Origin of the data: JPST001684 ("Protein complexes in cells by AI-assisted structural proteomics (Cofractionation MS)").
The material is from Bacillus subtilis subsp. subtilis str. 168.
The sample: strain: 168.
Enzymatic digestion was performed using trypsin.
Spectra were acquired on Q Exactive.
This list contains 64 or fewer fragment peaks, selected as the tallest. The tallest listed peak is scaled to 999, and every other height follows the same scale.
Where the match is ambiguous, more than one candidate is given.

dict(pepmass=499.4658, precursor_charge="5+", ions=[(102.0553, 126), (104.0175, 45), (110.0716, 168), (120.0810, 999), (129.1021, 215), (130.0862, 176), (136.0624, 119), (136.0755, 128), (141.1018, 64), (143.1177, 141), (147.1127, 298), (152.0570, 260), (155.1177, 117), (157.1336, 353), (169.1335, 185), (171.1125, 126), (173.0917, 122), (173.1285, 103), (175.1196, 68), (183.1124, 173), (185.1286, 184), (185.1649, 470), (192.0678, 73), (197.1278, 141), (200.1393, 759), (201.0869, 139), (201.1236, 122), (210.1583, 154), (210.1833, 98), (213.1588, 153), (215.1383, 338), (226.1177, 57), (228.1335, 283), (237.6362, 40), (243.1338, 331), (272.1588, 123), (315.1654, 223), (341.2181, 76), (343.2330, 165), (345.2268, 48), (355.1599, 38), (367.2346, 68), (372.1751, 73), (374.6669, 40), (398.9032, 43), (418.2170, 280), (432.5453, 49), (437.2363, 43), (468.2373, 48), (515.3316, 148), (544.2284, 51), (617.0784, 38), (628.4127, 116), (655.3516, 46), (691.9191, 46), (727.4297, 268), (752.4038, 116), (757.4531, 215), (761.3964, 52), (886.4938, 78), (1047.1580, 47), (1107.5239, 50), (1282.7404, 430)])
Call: NILAEFGLNPDHGHIINGHTPVK (90%)
Modifications: none
Chemical formula: C112H173N33O32
Theoretical neutral mass: 2492.2924 Da
Precursor mass error: +0.1 ppm
Bonds covered: 7 of 22
From protein: Fructose-1,6-bisphosphatase class 3 (fbp, Q45597)
Protein positions: 513-535
Neutral mass: 2492.293 Da
Order not fixed by the main ion series: N1-I2, A4-N9, P10-D11, H12-I16, N17-T20, P21-V22
Peak identities:
mz,ion
102.0553,immonium E
110.0716,immonium H
120.0810,immonium F
129.1021,y(1)-H2O
130.0862,y(1)-NH3
147.1127,y(1)
200.1393,a(2)
228.1335,b(2)
341.2181,b(3)
343.2330,y(3)
437.2363,y(12)+++
544.2284,int PDHGH
655.3516,y(12)++
752.4038,y(7)
761.3964,y(14)++